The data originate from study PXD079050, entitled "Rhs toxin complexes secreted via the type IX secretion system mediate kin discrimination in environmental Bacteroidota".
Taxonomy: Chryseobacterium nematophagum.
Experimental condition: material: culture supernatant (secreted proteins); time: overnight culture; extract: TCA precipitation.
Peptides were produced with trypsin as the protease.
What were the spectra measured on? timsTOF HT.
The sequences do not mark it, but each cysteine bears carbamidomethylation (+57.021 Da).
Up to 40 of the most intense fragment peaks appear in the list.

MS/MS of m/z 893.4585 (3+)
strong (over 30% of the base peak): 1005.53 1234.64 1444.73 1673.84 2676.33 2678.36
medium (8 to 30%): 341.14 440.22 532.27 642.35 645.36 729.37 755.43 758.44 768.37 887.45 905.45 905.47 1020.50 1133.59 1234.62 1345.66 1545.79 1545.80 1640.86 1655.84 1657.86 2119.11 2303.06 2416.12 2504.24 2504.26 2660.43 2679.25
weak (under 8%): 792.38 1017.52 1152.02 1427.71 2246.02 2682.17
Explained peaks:
ion	m/z
y4	532.27
y5 +I	645.36
y6 +L	758.44
y7 +M[Oxidation]	905.47
y8 +D	1020.50
y9 +I	1133.59
y10 +T	1234.64
y14	1673.84
b9	1005.53
b12 +PDQ	1345.66
b13 +V	1444.73
b14 +T	1545.79
b16^2 +ID	887.45
b18^2 +M[Oxidation]L	1017.52
b22	2504.24
y14-18	1655.84
b13-17	1427.71
b15-18	1640.86
precursor	2678.36
PDQ internal	341.14
VPDQ internal	440.22
Sequence: SYIDKGELVPDQVTIDM[Oxidation]LIDEIR
Certainty: 90%
PTMs: oxidation on M17
Calculated mass: 2677.3520 Da
Precursor error: +0.6 ppm
Bonds covered: 10 of 22
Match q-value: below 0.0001
From protein: Adenylate kinase (adk, A0A3M7L7U9)
Protein positions: 52-74
Organism: Chryseobacterium nematophagum
Order taken from the database: S1-V9, P10-Q12, D20-I22